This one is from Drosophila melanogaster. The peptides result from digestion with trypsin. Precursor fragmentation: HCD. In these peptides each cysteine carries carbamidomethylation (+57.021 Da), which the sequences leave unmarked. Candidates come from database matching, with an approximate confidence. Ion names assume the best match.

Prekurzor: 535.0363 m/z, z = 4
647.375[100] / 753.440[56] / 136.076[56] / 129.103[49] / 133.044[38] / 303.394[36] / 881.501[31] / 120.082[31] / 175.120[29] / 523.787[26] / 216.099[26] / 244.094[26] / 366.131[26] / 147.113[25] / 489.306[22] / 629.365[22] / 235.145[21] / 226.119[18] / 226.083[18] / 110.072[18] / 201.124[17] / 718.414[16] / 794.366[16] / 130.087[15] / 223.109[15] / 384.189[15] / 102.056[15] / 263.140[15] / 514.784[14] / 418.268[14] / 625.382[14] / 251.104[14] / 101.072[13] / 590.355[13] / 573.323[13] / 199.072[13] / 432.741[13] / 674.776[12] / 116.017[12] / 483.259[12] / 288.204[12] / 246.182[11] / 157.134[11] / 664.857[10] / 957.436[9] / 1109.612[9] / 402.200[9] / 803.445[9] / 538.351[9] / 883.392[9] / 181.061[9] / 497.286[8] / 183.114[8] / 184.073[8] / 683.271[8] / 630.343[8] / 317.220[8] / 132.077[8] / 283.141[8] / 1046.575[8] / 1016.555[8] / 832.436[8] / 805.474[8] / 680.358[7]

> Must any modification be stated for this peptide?
No modification to report.

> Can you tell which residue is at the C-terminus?
Lysine, K.

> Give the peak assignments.
y1 147.113, y2 246.182, y3 317.220, y4 418.268, y5 489.306, y6 590.355, y7 647.375, y8 718.414, b7 832.436, b9 1046.575, b9(2+) 523.787, b10(2+) 573.323, b11(2+) 630.343, y1-18 129.103, y1-17 130.087, y4-17(2+) 201.124, y7-18 629.365, b2-18 226.119, b4-17(2+) 216.099, b9-18(2+) 514.784, immonium F 120.082, immonium C(cam) 133.044

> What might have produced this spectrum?
DKFGRLDLTVNCAGTATAVK
Posterior probability: 99%